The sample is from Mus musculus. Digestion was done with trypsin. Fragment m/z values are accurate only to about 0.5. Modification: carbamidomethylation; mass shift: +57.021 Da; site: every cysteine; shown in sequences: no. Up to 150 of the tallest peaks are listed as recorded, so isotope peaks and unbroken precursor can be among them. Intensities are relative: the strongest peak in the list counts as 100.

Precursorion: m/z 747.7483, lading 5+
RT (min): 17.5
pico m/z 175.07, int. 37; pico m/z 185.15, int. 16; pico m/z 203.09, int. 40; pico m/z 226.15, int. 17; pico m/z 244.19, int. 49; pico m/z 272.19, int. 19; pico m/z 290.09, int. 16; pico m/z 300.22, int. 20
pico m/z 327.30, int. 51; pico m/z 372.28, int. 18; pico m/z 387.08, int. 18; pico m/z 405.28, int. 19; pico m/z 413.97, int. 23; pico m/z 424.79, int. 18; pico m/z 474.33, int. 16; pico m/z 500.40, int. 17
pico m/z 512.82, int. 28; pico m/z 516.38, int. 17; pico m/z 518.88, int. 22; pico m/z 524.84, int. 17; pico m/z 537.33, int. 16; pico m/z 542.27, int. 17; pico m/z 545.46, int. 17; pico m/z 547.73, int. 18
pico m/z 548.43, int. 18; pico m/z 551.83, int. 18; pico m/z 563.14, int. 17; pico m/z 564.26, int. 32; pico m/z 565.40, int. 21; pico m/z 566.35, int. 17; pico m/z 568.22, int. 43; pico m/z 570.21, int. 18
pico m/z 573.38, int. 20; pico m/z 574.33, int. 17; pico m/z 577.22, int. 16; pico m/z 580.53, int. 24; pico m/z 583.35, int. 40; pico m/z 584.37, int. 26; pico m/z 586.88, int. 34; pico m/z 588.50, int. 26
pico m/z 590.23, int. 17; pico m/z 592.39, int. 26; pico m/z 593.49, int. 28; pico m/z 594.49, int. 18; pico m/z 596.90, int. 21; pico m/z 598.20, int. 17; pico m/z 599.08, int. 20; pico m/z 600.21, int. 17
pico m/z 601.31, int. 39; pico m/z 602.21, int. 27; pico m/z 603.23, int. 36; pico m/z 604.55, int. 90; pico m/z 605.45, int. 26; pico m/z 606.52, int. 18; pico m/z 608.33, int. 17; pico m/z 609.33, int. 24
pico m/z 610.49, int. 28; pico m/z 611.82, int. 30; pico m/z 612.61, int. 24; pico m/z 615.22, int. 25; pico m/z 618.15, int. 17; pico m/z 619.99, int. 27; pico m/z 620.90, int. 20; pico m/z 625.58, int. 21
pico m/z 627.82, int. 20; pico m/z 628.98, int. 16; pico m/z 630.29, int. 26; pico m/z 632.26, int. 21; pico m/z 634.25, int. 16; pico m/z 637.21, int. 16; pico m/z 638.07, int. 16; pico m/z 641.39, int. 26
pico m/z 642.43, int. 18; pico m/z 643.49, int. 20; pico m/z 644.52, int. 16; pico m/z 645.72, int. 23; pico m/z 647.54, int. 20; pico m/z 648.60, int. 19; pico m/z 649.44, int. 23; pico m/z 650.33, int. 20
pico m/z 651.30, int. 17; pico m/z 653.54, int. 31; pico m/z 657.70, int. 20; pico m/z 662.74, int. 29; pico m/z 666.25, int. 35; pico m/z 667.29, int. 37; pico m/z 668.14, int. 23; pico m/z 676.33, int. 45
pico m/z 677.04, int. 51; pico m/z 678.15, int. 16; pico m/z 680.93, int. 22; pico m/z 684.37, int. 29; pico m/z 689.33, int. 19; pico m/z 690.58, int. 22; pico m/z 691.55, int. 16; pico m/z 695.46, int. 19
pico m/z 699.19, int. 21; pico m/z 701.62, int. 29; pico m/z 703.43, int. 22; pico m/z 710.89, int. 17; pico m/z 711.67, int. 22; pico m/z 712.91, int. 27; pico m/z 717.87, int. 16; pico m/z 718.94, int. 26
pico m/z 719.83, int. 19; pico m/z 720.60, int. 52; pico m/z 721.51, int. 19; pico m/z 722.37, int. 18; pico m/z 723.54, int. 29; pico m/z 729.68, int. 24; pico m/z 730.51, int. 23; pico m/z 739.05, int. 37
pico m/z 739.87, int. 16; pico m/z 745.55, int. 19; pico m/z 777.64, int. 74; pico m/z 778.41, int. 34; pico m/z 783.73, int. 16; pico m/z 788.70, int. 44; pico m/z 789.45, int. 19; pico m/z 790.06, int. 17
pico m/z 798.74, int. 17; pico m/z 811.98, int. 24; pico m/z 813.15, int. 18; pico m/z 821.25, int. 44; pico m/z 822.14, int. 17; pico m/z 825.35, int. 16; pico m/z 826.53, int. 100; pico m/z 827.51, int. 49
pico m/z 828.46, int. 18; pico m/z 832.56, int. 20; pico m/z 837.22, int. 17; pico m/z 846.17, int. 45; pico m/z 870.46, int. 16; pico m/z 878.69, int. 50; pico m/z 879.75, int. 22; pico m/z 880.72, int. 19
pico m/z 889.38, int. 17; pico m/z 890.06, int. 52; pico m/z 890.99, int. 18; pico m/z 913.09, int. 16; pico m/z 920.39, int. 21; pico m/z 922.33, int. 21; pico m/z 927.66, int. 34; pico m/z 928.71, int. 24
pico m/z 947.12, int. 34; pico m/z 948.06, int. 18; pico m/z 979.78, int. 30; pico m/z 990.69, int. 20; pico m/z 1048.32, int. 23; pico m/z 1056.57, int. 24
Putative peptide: AVRPPAKKAESSESDSDSDSDSSSEEETPQTQKPK
Posterior probability: 0.99
Runners-up: none found
Formula: C150H244N44O67
Theoretical neutral mass: 3733.7038 Da
Share of listed intensity explained: 22%
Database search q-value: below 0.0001
Protein match: Nucleolar and coiled-body phosphoprotein 1 (Nolc1, E9Q5C9)
Organism: Mus musculus
Observed mass: 3733.705 Da
Ion assignments: y2 (244.19), b3 (327.30), y3 (372.28), y4 (500.40), b6 (592.39), y5 (601.31), b19^3 (653.54), b7 (720.60), b7+i (721.51), b15^2 (777.64), b16^2 (821.25), y7 (826.53), y7+i (827.51), y15^2 (846.17), b17^2 (878.69), y8 (927.66), y8+i (928.71), y17^2 (947.12), b19^2 (979.78), y18^2 (990.69), y9 (1056.57)